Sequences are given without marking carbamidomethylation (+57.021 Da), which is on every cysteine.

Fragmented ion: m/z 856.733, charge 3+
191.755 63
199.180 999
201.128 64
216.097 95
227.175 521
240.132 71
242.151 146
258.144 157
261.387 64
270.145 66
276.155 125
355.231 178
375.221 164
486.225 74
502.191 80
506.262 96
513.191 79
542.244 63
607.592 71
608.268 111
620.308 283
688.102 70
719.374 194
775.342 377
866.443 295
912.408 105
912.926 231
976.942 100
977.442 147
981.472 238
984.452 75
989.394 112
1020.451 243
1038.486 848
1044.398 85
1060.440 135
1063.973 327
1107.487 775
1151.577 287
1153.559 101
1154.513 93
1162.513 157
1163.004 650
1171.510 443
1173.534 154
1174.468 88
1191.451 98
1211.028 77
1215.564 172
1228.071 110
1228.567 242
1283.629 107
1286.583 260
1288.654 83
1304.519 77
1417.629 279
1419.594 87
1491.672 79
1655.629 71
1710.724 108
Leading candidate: ILQSSSEIGYDAMLGDFVNMVEK and a sodium ion in place of a proton (+21.982 Da), position not fixed by the fragments
Estimated confidence: 90%
Fragment annotation: y2 at 276.16; y3 at 375.22; y4 at 506.26; y5 at 620.31; y6 at 719.37; y7 at 866.44; y8 at 981.47; y9 at 1038.49; y10 at 1151.58; y15 at 1710.72; y16^2+ at 912.41; y17^2+ at 976.94; y18^2+ at 1020.45; y19^2+ at 1063.97; y20^2+ at 1107.49; y21^2+ at 1171.51; y22^2+ at 1228.07; b2 at 227.18; b3 at 355.23; b11 at 1215.56; b12 at 1286.58; b13 at 1417.63; y2-H2O at 258.14; y21-H2O^2+ at 1162.51; y21-NH3^2+ at 1163.00; a2 at 199.18; int. QS at 216.10; int. LQ at 242.15; y17^2+ 13C at 977.44; y22^2+ 13C at 1228.57

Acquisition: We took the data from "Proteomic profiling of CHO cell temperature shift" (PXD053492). Sample organism: Cricetulus griseus. Recorded for this sample: strain: CHO-K1 (monoclonal antibody producing); material: cells; medium: SFM-II; treatment: temperature shift to 31 °C. Enzymatic digestion was performed using trypsin. Instrument and fragmentation method: Orbitrap Eclipse, HCD.